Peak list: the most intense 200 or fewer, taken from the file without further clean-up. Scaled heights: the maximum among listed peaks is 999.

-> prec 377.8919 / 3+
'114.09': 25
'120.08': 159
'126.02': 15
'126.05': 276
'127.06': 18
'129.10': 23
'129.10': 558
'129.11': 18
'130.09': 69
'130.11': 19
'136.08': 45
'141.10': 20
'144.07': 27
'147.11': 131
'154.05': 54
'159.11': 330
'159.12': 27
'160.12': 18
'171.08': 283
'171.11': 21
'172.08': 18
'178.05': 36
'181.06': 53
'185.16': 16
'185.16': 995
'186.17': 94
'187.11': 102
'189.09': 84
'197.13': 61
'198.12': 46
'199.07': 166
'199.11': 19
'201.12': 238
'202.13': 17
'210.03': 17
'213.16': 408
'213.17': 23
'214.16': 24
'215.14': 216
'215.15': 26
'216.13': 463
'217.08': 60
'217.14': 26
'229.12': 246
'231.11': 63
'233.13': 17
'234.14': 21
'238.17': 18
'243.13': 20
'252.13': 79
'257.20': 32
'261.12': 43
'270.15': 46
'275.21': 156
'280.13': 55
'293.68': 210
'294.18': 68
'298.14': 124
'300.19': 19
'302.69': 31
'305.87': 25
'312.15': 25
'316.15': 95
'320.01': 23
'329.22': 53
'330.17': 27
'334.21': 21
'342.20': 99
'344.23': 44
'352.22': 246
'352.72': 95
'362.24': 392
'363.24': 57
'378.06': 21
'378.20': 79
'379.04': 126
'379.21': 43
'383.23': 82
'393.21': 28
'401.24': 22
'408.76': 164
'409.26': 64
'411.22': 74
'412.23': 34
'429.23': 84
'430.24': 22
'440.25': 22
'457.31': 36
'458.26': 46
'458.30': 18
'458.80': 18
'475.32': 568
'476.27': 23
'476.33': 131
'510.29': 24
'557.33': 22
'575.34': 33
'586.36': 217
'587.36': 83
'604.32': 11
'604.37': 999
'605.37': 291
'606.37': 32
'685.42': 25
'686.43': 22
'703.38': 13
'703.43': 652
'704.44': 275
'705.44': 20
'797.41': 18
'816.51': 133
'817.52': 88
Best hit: ESVIVEISKK [99%]
Formula: C50H90N12O17
Calculated mass: 1130.6547 Da
Mass error: -0.7 ppm
Explained intensity: 83%
Backbone bonds with an ion: 8 of 9
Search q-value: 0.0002
Precursor neutral mass: 1130.654 Da
Peaks accounted for: y1-H2O (129.10) | y1-NH3 (130.09) | y1-H2O M+1 (130.11) | y1 (147.11) | int(SV-CO) (159.11) | int(SV-CO) M+1 (160.12) | int(VI-CO) (185.16) | int(VI-CO) M+1 (186.17) | int(SV) (187.11) | a2 (189.09) | int(SK-H2O) (198.12) | b2-H2O (199.07) | int(IS) (201.12) | int(IS) M+1 (202.13) | int(VI) (213.16) | int(VI) M+1 (214.16) | int(EI-CO) (215.14) | int(SK) (216.13) | b2 (217.08) | int(SK) M+1 (217.14) | int(VE) (229.12) | y4 2+ (238.17) | int(EI) (243.13) | y2-H2O (257.20) | y2 (275.21) | y5-H2O 2+ (293.68) | y5-H2O 2+ M+1 (294.18) | b3-H2O (298.14) | int(SVI) (300.19) | y5 2+ (302.69) | y8 3+ (305.87) | int(EIS-H2O) (312.15) | b3 (316.15) | int(ISK) (329.22) | int(EIS) (330.17) | int(IVE) (342.20) | y3-H2O (344.23) | y6 2+ (352.22) | y6 2+ M+1 (352.72) | y3 (362.24) | y3 M+1 (363.24) | a4 (401.24) | y7 2+ (408.76) | y7 2+ M+1 (409.26) | b4-H2O (411.22) | b4-H2O M+1 (412.23) | b4 (429.23) | b4 M+1 (430.24) | y4-H2O (457.31) | int(EISK) (458.26) | y8 2+ (458.30) | y8 2+ M+1 (458.80) | y4 (475.32) | y4 M+1 (476.33) | b5-H2O (510.29) | y5-H2O (586.36) | y5-H2O M+1 (587.36) | y5 (604.37) | y5 M+1 (605.37) | y5 M+2 (606.37) | y6-H2O (685.42) | y6-H2O M+1 (686.43) | y6 (703.43) | y6 M+1 (704.44) | y6 M+2 (705.44) | y7 (816.51) | y7 M+1 (817.52)

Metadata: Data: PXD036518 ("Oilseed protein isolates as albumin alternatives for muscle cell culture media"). Sample details: organism: Glycine max; material: soybean protein isolate; extract: alkaline extraction, acid precipitation, soluble at pH 7.2, ultrafiltration 3 kDa. Peptides were produced with trypsin as the protease. The instrument was Orbitrap Exploris 480, and the fragmentation method was HCD.